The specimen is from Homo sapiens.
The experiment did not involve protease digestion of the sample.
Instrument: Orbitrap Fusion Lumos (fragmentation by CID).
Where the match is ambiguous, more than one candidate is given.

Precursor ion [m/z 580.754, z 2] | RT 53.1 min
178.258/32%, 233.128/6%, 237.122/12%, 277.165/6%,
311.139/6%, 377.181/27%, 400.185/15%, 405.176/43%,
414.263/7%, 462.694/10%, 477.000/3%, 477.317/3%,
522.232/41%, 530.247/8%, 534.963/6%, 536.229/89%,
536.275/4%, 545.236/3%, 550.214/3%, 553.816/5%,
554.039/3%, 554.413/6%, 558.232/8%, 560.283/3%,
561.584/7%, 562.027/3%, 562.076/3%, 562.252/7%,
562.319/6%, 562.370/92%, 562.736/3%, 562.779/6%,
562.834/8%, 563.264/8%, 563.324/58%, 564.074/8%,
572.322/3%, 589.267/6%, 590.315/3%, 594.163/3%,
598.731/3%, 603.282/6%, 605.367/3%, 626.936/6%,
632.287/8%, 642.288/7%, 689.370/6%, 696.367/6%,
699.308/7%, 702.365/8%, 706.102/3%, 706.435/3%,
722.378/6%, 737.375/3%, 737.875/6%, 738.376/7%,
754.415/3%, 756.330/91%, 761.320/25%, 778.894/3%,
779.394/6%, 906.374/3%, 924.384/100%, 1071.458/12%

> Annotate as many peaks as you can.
{"y2": 237.122, "a4": 377.181, "y3": 400.185, "b4": 405.176, "b7-H2O": 558.232, "y6": 642.288, "y7": 699.308, "y8": 756.330, "b9": 761.320, "b10-H2O": 906.374, "b10": 924.384, "b11": 1071.458}

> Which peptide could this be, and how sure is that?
{"SGPYGGGGQYFA": "99%"}

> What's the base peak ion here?
For m/z 924.384, the assignment is b10: the first 10 residues (SGPYGGGGQY), charge 1+.

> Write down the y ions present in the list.
y2, y3, y6, y7 and y8.

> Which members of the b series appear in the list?
b4, b9, b10 and b11.

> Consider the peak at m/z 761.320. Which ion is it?
The identity of the m/z 761.320 peak is b9: the first 9 residues (SGPYGGGGQ), charge 1+.